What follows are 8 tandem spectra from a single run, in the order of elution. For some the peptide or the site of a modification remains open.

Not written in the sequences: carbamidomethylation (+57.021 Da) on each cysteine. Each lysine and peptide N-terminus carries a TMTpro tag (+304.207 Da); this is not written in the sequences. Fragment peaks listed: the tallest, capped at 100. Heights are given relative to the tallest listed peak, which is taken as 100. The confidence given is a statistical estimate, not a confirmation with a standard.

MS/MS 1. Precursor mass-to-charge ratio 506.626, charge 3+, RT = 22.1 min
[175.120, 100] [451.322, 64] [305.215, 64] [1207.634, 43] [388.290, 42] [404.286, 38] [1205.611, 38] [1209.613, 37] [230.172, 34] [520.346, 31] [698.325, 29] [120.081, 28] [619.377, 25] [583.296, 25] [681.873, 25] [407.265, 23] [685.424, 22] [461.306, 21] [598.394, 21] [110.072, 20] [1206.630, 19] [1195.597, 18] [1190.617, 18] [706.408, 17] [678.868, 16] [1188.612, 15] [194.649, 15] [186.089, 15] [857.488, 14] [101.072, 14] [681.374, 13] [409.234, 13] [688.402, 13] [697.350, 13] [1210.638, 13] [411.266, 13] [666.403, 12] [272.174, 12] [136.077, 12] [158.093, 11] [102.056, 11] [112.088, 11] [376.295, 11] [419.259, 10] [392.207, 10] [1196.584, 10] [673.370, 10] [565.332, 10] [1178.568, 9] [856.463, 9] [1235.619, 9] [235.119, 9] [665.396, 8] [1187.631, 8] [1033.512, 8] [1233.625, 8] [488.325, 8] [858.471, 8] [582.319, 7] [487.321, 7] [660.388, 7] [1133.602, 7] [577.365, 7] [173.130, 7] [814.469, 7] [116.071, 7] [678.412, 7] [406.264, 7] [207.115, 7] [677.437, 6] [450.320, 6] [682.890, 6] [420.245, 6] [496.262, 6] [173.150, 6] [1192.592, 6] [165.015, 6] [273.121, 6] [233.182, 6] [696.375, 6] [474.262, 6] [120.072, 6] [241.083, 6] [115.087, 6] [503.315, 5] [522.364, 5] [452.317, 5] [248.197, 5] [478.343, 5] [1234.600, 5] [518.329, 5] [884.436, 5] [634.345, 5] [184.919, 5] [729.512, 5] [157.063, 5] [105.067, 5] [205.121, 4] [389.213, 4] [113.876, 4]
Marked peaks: 175.12: y1, 389.21: y3, 411.27: y4++, 419.26: b1, 582.32: b2, 697.35: b3, 565.33: b4++, 158.09: y1-NH3, 273.12: y2-NH3, 112.09: imm(R-NH3), 136.08: imm(Y), 305.22: intact tag
ID: NYDKVDR (fairly high)
Calculated mass: 1516.8495 Da; Bonds covered: 5 of 6; Order not shown by the fragments: V5-D6

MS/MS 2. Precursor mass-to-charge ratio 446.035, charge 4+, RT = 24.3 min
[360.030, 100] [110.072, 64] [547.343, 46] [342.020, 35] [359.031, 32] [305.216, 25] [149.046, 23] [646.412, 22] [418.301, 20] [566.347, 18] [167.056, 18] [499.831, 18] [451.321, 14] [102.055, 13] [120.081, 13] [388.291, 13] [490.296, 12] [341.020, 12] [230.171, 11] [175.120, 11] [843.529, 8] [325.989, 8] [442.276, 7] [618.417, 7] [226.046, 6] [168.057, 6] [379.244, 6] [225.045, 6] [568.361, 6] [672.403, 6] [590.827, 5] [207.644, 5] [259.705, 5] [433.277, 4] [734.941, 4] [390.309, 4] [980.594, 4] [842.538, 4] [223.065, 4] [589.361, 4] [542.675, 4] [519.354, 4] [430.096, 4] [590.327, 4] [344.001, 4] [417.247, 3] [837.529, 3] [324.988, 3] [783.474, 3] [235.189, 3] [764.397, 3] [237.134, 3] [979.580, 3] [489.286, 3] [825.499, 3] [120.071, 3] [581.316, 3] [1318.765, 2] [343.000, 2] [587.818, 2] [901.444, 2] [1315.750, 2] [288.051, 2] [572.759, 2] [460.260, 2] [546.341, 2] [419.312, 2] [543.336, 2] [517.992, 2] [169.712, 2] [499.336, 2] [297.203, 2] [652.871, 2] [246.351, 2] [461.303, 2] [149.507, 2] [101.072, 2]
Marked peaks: 451.32: y1, 566.35: y2, 499.83: y3++, 568.36: y4++, 379.24: y4+++, 418.30: b1, 547.34: b2, 646.41: b3, 783.47: b4, 390.31: a1, 519.35: a2, 618.42: a3, 102.06: imm(E), 110.07: imm(H), 305.22: intact tag
ID: LEVHKDK (high)
Calculated mass: 1780.1029 Da; Bonds covered: 6 of 6; Order not shown by the fragments: none

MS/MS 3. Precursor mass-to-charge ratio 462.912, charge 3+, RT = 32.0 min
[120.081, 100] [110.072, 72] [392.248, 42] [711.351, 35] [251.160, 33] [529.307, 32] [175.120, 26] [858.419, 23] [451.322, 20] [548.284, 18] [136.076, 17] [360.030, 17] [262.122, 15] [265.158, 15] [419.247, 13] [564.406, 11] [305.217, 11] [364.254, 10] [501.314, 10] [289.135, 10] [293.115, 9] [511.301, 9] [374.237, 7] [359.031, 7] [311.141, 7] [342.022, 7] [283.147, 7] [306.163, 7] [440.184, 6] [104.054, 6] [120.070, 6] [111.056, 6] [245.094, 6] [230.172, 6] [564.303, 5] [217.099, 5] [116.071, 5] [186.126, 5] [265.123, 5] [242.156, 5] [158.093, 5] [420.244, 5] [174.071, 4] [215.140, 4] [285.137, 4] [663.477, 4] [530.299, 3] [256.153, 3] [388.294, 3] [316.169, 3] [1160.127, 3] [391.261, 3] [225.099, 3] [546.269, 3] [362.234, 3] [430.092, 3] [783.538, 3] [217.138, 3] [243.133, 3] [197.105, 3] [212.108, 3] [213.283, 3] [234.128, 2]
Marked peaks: 175.12: y1, 306.16: y2, 419.25: y3, 548.28: y4, 711.35: y5, 858.42: y6, 392.25: b1, 529.31: b2, 265.16: b2++, 158.09: y1-NH3, 289.14: y2-NH3, 511.30: b2-H2O, 256.15: b2-H2O++, 364.25: a1, 501.31: a2, 215.14: int(EI-CO), 243.13: int(EI), 283.15: int(FY-CO), 285.14: int(HF), 293.12: int(YE), 311.14: int(FY), 440.18: int(FYE), 104.05: imm(M), 110.07: imm(H), 120.08: imm(F), 136.08: imm(Y), 305.22: intact tag
ID: SHFYEIMR (high)
Calculated mass: 1385.7086 Da; Bonds covered: 7 of 7; Order not shown by the fragments: none

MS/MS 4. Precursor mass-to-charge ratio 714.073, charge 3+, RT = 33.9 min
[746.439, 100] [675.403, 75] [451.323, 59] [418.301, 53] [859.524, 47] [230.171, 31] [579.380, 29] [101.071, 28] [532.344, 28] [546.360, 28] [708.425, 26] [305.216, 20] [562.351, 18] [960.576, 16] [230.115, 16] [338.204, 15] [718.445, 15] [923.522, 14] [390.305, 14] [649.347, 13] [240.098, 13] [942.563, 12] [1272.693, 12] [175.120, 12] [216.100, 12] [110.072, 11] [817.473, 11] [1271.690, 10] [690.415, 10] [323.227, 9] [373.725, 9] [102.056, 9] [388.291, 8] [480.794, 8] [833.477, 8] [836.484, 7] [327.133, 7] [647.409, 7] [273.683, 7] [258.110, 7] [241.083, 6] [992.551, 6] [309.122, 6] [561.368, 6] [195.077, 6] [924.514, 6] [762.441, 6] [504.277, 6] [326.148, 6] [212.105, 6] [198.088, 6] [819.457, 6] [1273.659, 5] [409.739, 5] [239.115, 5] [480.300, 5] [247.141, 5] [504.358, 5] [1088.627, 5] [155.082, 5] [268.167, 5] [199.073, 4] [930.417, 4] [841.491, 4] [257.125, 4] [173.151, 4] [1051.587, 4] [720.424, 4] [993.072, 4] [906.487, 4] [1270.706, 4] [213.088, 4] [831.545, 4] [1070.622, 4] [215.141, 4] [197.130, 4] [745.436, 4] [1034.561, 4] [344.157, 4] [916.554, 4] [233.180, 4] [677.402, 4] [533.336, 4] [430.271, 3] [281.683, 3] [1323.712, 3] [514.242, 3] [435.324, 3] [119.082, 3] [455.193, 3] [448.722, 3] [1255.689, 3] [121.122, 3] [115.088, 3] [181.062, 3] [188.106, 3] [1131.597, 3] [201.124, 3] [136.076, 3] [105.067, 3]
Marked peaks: 451.32: y1, 579.38: y2, 708.43: y3, 836.48: y4, 923.52: y5, 1051.59: y6, 418.30: b1, 546.36: b2, 675.40: b3, 746.44: b4, 859.52: b5, 960.58: b6, 1088.63: b7, 561.37: y2-H2O, 562.35: y2-NH3, 281.68: y2-NH3++, 690.42: y3-H2O, 819.46: y4-NH3, 409.74: y4-H2O++, 906.49: y5-NH3, 942.56: b6-H2O, 1070.62: b7-H2O, 390.31: a1, 647.41: a3, 718.45: a4, 188.11: int(QS-CO), 197.13: int(LT-H2O), 198.09: int(QS-H2O), 212.11: int(TQ-H2O), 215.14: int(LT), 216.10: int(QS), 230.12: int(TQ), 240.10: int(QE-H2O), 257.13: int(QQ), 258.11: int(QE), 326.15: int(QQS-H2O), 344.16: int(QQS), 101.07: imm(Q), 102.06: imm(E), 305.22: intact tag
ID: IQEALTQQSQEQK isolated at M+1 (fairly high)
Calculated mass: 2138.1828 Da; Bonds covered: 12 of 12; Order not shown by the fragments: none

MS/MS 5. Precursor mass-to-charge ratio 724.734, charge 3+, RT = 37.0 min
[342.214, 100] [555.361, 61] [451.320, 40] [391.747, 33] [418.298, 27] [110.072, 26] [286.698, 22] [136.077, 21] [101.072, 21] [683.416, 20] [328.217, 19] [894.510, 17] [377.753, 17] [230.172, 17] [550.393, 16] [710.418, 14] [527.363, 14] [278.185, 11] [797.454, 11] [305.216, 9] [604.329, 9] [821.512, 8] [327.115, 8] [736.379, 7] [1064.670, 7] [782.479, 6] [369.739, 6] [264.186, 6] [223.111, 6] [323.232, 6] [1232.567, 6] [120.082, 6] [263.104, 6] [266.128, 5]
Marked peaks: 451.32: y1, 550.39: y2, 710.42: y3, 797.45: y4, 894.51: y5, 418.30: b1, 555.36: b2, 278.19: b2++, 683.42: b3, 342.21: b3++, 782.48: b4, 391.75: b4++, 604.33: b7++, 736.38: y10-H2O++, 527.36: a2, 263.10: int(FD), 266.13: int(HQ), 101.07: imm(Q), 110.07: imm(H), 120.08: imm(F), 136.08: imm(Y), 305.22: intact tag
ID: LHQVYFDAPSCVK (high)
Calculated mass: 2171.1694 Da; Bonds covered: 10 of 12; Order not shown by the fragments: Y5-D7

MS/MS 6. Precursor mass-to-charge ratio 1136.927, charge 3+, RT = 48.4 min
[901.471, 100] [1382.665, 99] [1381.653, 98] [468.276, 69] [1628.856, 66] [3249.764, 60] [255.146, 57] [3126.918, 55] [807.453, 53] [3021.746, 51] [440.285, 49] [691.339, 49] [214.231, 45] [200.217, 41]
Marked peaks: 1381.65: y13, 691.34: y13++, 468.28: b1, 807.45: b4, 901.47: b13++, 255.15: y2-NH3, 440.29: a1, 1382.67: y13 isotope
ID: YPELPAREELPSDLLPPTSSPMPSPMPR (low)

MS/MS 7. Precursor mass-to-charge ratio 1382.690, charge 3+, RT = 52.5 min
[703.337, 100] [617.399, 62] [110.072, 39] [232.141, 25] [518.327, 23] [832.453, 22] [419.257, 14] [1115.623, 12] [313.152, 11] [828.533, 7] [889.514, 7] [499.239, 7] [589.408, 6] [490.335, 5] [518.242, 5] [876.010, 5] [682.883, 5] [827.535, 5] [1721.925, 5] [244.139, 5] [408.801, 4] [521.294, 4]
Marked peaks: 232.14: y2, 703.34: y7, 419.26: b1, 518.33: b2, 617.40: b3, 827.54: b5, 1115.62: b7, 832.45: b13++, 490.34: a2, 589.41: a3, 313.15: int(QPS), 110.07: imm(H)
ID: NVVPICQPSAGVHIVMPGYYSPENMGLLDPATSDGR (low)

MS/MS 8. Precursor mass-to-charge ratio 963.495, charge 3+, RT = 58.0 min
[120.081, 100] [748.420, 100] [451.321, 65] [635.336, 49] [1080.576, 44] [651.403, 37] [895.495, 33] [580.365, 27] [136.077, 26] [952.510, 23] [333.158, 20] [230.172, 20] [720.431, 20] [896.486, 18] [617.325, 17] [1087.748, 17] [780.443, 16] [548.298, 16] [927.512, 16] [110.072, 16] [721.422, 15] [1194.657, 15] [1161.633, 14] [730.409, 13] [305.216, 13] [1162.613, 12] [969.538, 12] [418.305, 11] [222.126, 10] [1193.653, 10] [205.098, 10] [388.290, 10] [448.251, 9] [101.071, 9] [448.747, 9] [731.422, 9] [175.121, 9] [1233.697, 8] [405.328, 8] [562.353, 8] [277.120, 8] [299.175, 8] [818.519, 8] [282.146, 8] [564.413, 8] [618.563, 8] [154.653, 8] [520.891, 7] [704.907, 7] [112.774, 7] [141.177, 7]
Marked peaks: 451.32: y1, 580.37: y2, 651.40: y3, 780.44: y4, 927.51: y5, 1161.63: y7, 548.30: b3, 635.34: b4, 748.42: b5, 895.50: b6, 952.51: b7, 1080.58: b8, 1193.65: b9, 562.35: y2-H2O, 617.33: b4-H2O, 730.41: b5-H2O, 205.10: int(FG), 277.12: int(FE), 299.18: int(GQL), 333.16: int(FGQ), 101.07: imm(Q), 120.08: imm(F), 136.08: imm(Y), 305.22: intact tag
ID: GGESIFGQLYGDQASFFEAEK (high)
Calculated mass: 2887.4525 Da; Bonds covered: 13 of 20; Order not shown by the fragments: G1-E3, Y10-A14, S15-F16

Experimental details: The biological material was derived from Mus musculus. Sample conditions: material: medial prefrontal cortex. Peptides were produced with trypsin as the protease. These spectra were measured on Orbitrap Fusion Lumos.